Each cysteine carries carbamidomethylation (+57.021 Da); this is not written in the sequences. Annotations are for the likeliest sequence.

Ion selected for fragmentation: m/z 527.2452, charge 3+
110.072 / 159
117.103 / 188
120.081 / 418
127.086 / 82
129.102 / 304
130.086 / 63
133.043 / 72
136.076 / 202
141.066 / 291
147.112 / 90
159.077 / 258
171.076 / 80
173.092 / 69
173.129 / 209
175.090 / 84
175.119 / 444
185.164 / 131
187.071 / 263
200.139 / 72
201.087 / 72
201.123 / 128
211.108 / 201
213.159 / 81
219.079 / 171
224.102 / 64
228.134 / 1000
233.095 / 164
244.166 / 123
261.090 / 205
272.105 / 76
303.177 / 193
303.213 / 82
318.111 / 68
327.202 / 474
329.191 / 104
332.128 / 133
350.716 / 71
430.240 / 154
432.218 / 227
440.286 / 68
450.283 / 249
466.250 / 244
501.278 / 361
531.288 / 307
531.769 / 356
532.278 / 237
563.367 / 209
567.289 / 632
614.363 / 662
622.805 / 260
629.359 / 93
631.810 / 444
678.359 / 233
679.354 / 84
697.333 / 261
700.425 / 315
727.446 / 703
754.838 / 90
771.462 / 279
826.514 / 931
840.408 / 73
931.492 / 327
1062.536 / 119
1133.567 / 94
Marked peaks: 175.119 y1 +R, 303.213 y2 +K, 450.283 y3 +F, 563.367 y4 +L, 700.425 y5 +H, 350.716 y5 2+, 771.462 y6 +A, 931.492 y7 +C, 466.250 y7 2+, 1062.536 y8 +M, 531.769 y8 2+, 1133.567 y9 +A, 567.289 y9 2+, 631.810 y10 2+ +E, 697.333 y11 2+ +M, 754.838 y12 2+ +D, 187.071 b2 +AD, 318.111 b3 +M, 622.805 y10-H2O 2+, 159.077 a2, 332.128 internal MEA, 110.072 imm H, 120.081 imm F, 133.043 imm C(cam)
Matches:
1. ADMEAMCAHLFKR (almost certain, 99%)
Monoisotopic mass: 1578.7105 Da
Share of listed intensity explained: 39%
Cleavages seen: 12 of 12
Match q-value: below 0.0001
Neutral mass: 1578.714 Da
Residues whose order the peaks leave open: none
Probably mixed in: VQVIIATPGR [z=2] - 228.134 b2, 327.202 b3, 329.191 y3, 430.240 y4, 440.286 b4, 501.278 y5, 614.363 y6, 727.446 y7, 826.514 y8

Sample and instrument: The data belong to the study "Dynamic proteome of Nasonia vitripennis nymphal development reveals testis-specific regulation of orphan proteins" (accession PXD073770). Source species: Nasonia vitripennis. Protein digestion was performed with trypsin. The peptides were measured on Q Exactive HF.